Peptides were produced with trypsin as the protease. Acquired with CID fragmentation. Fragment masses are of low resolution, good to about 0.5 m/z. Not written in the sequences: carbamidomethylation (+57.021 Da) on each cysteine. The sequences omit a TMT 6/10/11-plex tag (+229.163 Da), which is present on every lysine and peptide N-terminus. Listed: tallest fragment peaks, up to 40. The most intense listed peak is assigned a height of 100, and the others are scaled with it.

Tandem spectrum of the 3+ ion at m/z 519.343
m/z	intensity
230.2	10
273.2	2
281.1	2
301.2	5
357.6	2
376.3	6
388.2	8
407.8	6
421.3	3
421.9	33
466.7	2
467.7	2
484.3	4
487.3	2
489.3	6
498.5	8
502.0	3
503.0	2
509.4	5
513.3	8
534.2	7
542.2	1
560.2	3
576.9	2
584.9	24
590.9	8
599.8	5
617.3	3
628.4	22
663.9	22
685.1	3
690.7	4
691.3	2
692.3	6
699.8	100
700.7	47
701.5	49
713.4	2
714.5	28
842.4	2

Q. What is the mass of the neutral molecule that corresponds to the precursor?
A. Mass (neutral) 1555.007 Da, computed as (m/z − 1.00728) × 3.

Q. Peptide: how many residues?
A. The peptide has 9 residues.

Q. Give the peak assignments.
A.
- 273.2: a1
- 301.2: b1
- 376.3: y1
- 388.2: b2
- 421.9: b4^2
- 489.3: y2
- 498.5: b6^2
- 560.2: y3
- 584.9: y7^2
- 590.9: b8^2
- 617.3: y4
- 628.4: y8^2
- 714.5: y5

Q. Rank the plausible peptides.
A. ASPKPGALK
Confidence in the match: 99%
Other candidates: n/a

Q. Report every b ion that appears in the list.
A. b1, b2, b4, b6 and b8.

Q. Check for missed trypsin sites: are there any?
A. No, none.